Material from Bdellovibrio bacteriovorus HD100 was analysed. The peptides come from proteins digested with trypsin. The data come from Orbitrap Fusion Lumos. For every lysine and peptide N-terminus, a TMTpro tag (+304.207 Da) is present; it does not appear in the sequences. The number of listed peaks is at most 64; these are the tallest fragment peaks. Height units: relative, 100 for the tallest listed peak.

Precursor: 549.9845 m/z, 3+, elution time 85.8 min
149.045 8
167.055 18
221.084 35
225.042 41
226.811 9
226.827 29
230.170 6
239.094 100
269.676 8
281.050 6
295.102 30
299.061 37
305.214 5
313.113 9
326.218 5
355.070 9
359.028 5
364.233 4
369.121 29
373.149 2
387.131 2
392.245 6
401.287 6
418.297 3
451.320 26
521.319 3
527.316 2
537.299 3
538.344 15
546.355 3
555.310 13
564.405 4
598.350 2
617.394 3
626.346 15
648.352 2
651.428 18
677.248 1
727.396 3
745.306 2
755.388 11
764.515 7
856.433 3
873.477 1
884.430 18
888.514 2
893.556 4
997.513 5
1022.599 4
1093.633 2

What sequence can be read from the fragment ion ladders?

For the precursor at m/z 549.9845 in charge state 3+, the neutral mass is 1646.932 Da.

The y series goes from the C-terminus, and its starting value is water plus a proton (19.018):
y? 401.287: +382.269 = a gap of unknown composition
y? 538.344: +137.057 = H
y? 651.428: +113.084 = L/I
y? 764.515: +113.087 = L/I
y? 893.556: +129.041 = E
y? 1022.599: +129.043 = E
y? 1093.633: +71.034 = A
From the last y ion up to MH+: 554.31 = a gap, perhaps S + Y, after taking off the terminal +304.21

b series | from N-terminus | start H+ (1.007):
b1 392.245: +391.238 = S with the terminal +304.21
b2 555.310: +163.065 = Y
b3 626.346: +71.036 = A
b4 755.388: +129.042 = E
b5 884.430: +129.042 = E
b6 997.513: +113.083 = L/I

Reading, N- to C-terminus: SYAEELLH<382.269> (unresolved stretches are given as masses). Any L could be I.

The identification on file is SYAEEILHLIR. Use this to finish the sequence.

- LIR: calculated 382.269, observed 382.269
The peptide's calculated mass is 1646.932 Da.

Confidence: very high
Peak identities: y4++ at 269.676, intact tag at 305.214, y5++ at 326.218, int. ILH at 364.233, b1 at 392.245, y3 at 401.287, y4-NH3 at 521.319, a2 at 527.316, b2-H2O at 537.299, y4 at 538.344, b2 at 555.310, a3 at 598.350, b3 at 626.346, y5 at 651.428, a4 at 727.396, b4 at 755.388, y6 at 764.515, a5 at 856.433, b5 at 884.430, y7 at 893.556, b6 at 997.513, y8 at 1022.599, y9 at 1093.633